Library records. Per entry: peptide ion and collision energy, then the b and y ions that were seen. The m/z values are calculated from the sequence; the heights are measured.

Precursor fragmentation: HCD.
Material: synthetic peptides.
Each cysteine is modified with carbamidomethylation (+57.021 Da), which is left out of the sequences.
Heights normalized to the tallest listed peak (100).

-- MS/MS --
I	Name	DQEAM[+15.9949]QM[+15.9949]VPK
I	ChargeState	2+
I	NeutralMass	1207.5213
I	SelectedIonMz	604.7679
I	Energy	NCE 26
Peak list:
peak 147.113 / 5.4 <y1>
peak 244.093 / 71.3 <b2>
peak 244.166 / 100.0 <y2>
peak 343.234 / 11.5 <y3>
peak 373.135 / 29.5 <b3>
peak 383.185 / 0.9 <y6(2+)>
peak 418.704 / 2.3 <y7(2+)>
peak 444.173 / 10.0 <b4>
peak 483.225 / 5.4 <y8(2+)>
peak 490.269 / 8.5 <y4>
peak 547.254 / 3.7 <y9(2+)>
peak 591.208 / 4.7 <b5>
peak 618.328 / 16.6 <y5>
peak 719.266 / 2.5 <b6>
peak 765.363 / 32.9 <y6>
peak 836.400 / 62.6 <y7>
peak 866.302 / 9.5 <b7>
peak 965.443 / 72.3 <y8>
peak 1062.423 / 0.8 <b9>

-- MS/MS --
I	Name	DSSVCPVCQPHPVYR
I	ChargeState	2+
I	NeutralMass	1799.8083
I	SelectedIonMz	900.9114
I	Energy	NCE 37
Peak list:
peak 175.119 / 18.6 <y1>
peak 203.066 / 5.0 <b2>
peak 290.098 / 17.7 <b3>
peak 338.182 / 10.4 <y2>
peak 389.167 / 13.5 <b4>
peak 534.303 / 64.7 <y4>
peak 626.816 / 10.1 <y10(2+)>
peak 671.362 / 4.6 <y5>
peak 706.832 / 3.7 <y11(2+)>
peak 768.415 / 73.0 <y6>
peak 896.474 / 15.7 <y7>
peak 1056.504 / 41.8 <y8>
peak 1155.573 / 10.0 <y9>
peak 1252.625 / 100.0 <y10>
peak 1412.656 / 27.6 <y11>

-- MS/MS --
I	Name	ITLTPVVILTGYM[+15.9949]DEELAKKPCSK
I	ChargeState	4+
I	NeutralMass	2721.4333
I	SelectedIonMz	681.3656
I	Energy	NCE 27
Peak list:
peak 147.113 / 17.1 <y1>
peak 207.113 / 8.0 <y5(3+)>
peak 215.139 / 53.4 <b2>
peak 328.223 / 5.8 <b3>
peak 429.271 / 6.6 <b4>
peak 491.228 / 16.1 <y4>
peak 526.324 / 4.7 <b5>
peak 591.611 / 14.2 <y15(3+)>
peak 619.323 / 11.1 <y5>
peak 625.392 / 11.3 <b6>
peak 629.306 / 8.3 <y16(3+)>
peak 724.460 / 39.7 <b7>
peak 726.347 / 10.3 <y12(2+)>
peak 747.418 / 5.4 <y6>
peak 765.397 / 20.5 <y20(3+)>
peak 799.080 / 6.9 <y21(3+)>
peak 807.879 / 23.0 <y13(2+)>
peak 818.455 / 10.0 <y7>
peak 836.389 / 77.3 <y14(2+)>
peak 837.544 / 27.6 <b8>
peak 886.913 / 100.0 <y15(2+)>
peak 943.455 / 44.1 <y16(2+)>
peak 999.997 / 18.2 <y17(2+)>
peak 1049.532 / 8.6 <y18(2+)>
peak 1254.658 / 4.7 <y22(2+)>

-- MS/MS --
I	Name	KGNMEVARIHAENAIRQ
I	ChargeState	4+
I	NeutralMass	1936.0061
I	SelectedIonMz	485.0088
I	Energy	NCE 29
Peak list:
peak 147.076 / 32.4 <y1>
peak 186.124 / 1.0 <b2>
peak 208.634 / 1.6 <y3(2+)>
peak 244.153 / 6.1 <y4(2+)>
peak 300.167 / 2.6 <b3>
peak 301.174 / 5.6 <y5(2+)>
peak 303.178 / 28.5 <y2>
peak 365.696 / 4.2 <y6(2+)>
peak 379.538 / 37.7 <b10(3+)>
peak 401.214 / 6.2 <y7(2+)>
peak 403.217 / 19.5 <b11(3+)>
peak 416.262 / 51.8 <y3>
peak 443.732 / 8.3 <b8(2+)>
peak 446.231 / 66.3 <b12(3+)>
peak 459.928 / 17.0 <y12(3+)>
peak 469.744 / 16.5 <y8(2+)>
peak 484.246 / 52.2 <b13(3+)>
peak 487.299 / 52.7 <y4>
peak 500.274 / 21.1 <b9(2+)>
peak 502.943 / 2.9 <y13(3+)>
peak 507.925 / 13.3 <b14(3+)>
peak 526.286 / 4.1 <y9(2+)>
peak 546.623 / 13.5 <y14(3+)>
peak 568.803 / 79.7 <b10(2+)>
peak 584.637 / 12.0 <y15(3+)>
peak 597.653 / 12.1 <b16(3+)>
peak 601.342 / 100.0 <y5>
peak 603.644 / 95.1 <y16(3+)>
peak 604.322 / 71.1 <b11(2+)>
peak 639.855 / 22.2 <y11(2+)>
peak 659.318 / 2.4 <b6>
peak 668.843 / 13.9 <b12(2+)>
peak 689.389 / 21.4 <y12(2+)>
peak 725.865 / 13.1 <b13(2+)>
peak 730.384 / 22.0 <y6>
peak 753.910 / 17.2 <y13(2+)>
peak 761.383 / 2.6 <b14(2+)>
peak 801.421 / 9.6 <y7>
peak 819.431 / 8.2 <y14(2+)>

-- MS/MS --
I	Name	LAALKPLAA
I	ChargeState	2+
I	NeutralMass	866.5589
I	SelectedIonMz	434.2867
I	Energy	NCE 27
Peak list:
peak 161.092 / 10.8 <y2>
peak 185.128 / 70.9 <b2>
peak 256.166 / 20.4 <b3>
peak 274.176 / 0.9 <y3>
peak 297.702 / 0.8 <b6(2+)>
peak 306.708 / 0.7 <y6(2+)>
peak 342.226 / 1.9 <y7(2+)>
peak 354.244 / 0.9 <b7(2+)>
peak 369.250 / 3.7 <b4>
peak 371.229 / 49.7 <y4>
peak 377.745 / 1.1 <y8(2+)>
peak 389.763 / 1.4 <b8(2+)>
peak 497.345 / 1.1 <b5>
peak 499.324 / 25.0 <y5>
peak 594.397 / 24.1 <b6>
peak 612.408 / 23.4 <y6>
peak 683.445 / 100.0 <y7>
peak 707.481 / 9.3 <b7>
peak 754.482 / 53.9 <y8>
peak 778.519 / 9.0 <b8>

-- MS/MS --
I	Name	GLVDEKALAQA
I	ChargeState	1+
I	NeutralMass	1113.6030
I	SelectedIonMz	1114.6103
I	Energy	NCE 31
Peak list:
peak 270.181 / 6.9 <b3>
peak 385.208 / 10.0 <b4>
peak 514.251 / 24.8 <b5>
peak 642.346 / 22.1 <b6>
peak 713.383 / 100.0 <b7>
peak 730.409 / 13.5 <y7>
peak 826.467 / 58.6 <b8>
peak 897.504 / 37.4 <b9>
peak 944.505 / 7.3 <y9>
peak 1025.563 / 21.3 <b10>